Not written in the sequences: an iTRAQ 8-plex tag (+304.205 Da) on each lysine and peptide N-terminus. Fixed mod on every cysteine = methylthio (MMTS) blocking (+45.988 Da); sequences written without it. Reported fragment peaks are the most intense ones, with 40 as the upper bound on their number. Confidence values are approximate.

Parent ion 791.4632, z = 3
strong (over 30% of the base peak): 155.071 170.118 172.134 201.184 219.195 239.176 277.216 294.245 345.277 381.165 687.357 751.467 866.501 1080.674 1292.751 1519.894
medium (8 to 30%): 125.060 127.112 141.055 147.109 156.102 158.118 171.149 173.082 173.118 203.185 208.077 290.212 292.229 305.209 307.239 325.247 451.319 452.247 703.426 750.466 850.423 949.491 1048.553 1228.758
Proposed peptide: M(ox)KPVPDLVPGNFK picked at isotope +2
Posterior probability: 80%
Other candidates: M(ox)KPVPDLVPGN(deam)FK picked at isotope +1, probability 5%
Protein match: Fibrinogen alpha chain (FGA, P02671)
Location: 226-238
Observed mass: 2371.368 Da (M+2 peak)
Annotated peaks (first sequence): 451.319 is y1 | 452.247 is b1 | 703.426 is b7++ | 866.501 is y5 | 1080.674 is b4 | 1228.758 is b6-CH4SO | 1292.751 is b6

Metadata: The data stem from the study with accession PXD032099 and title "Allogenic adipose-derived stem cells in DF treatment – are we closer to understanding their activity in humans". Sampled organism(s): Homo sapiens. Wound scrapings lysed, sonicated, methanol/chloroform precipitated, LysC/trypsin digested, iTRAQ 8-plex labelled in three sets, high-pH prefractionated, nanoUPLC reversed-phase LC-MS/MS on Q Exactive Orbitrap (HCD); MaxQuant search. The sample: material: wound scraping; clinical group: neuropathic diabetic foot ulcer. Cleaved with trypsin. Data were collected on Q Exactive. Fragment m/z values are singly charged equivalents where a charge could be assigned, and as recorded otherwise.